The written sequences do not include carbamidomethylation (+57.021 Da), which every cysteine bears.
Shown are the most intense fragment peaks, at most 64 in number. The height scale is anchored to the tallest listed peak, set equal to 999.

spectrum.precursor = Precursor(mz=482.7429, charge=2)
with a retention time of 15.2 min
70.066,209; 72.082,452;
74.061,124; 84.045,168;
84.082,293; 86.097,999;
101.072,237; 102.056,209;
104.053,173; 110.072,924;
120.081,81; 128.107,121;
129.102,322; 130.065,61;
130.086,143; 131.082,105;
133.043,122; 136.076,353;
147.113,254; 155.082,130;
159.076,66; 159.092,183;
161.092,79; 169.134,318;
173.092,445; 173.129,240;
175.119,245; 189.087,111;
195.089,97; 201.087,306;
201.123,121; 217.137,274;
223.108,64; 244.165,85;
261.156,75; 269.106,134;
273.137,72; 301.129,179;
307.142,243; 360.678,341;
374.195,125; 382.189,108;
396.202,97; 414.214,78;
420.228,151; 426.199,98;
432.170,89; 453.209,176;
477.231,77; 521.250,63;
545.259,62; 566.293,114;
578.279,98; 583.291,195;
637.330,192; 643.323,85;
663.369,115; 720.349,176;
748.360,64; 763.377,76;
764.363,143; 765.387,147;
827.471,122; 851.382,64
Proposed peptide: IMHYICK
How sure: 99%
Other candidates: none in contention
Mods: only the fixed ones | Elemental formula: C43H69N11O10S2 | Theoretical neutral mass: 963.4670 Da | Share of listed intensity explained: 46% | Observed mass: 963.471 Da | Residues whose order the peaks leave open: none
Ion assignments:
70.066,209 = none; 72.082,452 = none;
74.061,124 = none; 84.045,168 = none;
84.082,293 = immonium K-NH3; 86.097,999 = immonium L/I;
101.072,237 = none; 102.056,209 = none;
104.053,173 = immonium M; 110.072,924 = immonium H;
120.081,81 = none; 128.107,121 = none;
129.102,322 = y1-H2O; 130.065,61 = none;
130.086,143 = y1-NH3; 131.082,105 = none;
133.043,122 = immonium C(cam); 136.076,353 = immonium Y;
147.113,254 = y1; 155.082,130 = none;
159.076,66 = none; 159.092,183 = none;
161.092,79 = none; 169.134,318 = none;
173.092,445 = none; 173.129,240 = none;
175.119,245 = none; 189.087,111 = none;
195.089,97 = none; 201.087,306 = none;
201.123,121 = none; 217.137,274 = a2;
223.108,64 = none; 244.165,85 = none;
261.156,75 = none; 269.106,134 = none;
273.137,72 = none; 301.129,179 = none;
307.142,243 = y2; 360.678,341 = y5 2+;
374.195,125 = none; 382.189,108 = b3;
396.202,97 = none; 414.214,78 = internal-HYI;
420.228,151 = y3; 426.199,98 = y6 2+;
432.170,89 = internal-MHY; 453.209,176 = none;
477.231,77 = none; 521.250,63 = none;
545.259,62 = b4; 566.293,114 = none;
578.279,98 = none; 583.291,195 = y4;
637.330,192 = none; 643.323,85 = none;
663.369,115 = none; 720.349,176 = y5;
748.360,64 = none; 763.377,76 = none;
764.363,143 = none; 765.387,147 = none;
827.471,122 = none; 851.382,64 = y6
Likely interfering peptide: AEQAIYDR [z=2] - 175.119 y1 | 201.087 b2 | 453.209 y3 | 566.293 y4 | 637.330 y5 | 765.387 y6

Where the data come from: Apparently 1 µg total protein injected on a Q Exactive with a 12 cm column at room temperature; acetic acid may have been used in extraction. Enzyme used for proteolysis: trypsin. Fragmentation was done with HCD.